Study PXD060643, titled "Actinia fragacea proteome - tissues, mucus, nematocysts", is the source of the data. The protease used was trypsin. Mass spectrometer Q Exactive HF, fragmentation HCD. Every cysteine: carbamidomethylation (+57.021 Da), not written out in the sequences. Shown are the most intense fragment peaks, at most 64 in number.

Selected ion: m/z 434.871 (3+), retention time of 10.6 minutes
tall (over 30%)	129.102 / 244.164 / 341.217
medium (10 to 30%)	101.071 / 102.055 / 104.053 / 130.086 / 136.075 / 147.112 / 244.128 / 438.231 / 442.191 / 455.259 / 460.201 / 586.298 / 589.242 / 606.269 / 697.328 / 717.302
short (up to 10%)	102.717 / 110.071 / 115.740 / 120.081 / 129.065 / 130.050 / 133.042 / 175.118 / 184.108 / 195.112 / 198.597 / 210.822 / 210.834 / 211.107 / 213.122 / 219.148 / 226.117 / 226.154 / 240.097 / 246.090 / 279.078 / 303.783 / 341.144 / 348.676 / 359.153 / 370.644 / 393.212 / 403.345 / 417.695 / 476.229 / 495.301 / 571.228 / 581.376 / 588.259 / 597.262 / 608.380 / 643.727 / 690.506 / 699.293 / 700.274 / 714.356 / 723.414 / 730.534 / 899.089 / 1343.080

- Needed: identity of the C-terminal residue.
  That is lysine (K).

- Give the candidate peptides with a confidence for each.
  - KDDTEQMNPPK	99%

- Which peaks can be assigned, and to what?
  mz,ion
101.071,imm Q
102.055,imm E
104.053,imm M
129.102,y1-H2O
130.086,y1-NH3
147.112,y1
195.112,internal-PP
226.117,b2-H2O
226.154,y2-H2O
244.128,b2
244.164,y2
246.090,internal-MN
341.144,b3-H2O
341.217,y3
359.153,b3
438.231,y4-NH3
442.191,b4-H2O
455.259,y4
460.201,b4
571.228,b5-H2O
586.298,y5
589.242,b5
697.328,y6-NH3
699.293,b6-H2O
700.274,b6-NH3
714.356,y6
717.302,b6

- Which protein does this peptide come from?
  Myosin heavy chain, striated muscle-like isoform X1 (LOC116299520, A0A6P8IE54, Actinia tenebrosa), residues 68 to 78.

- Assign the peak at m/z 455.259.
  The signal at m/z 455.259 corresponds to y4, namely the last 4 residues (NPPK), charge 1+.

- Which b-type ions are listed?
  b2, b3, b4, b5 and b6.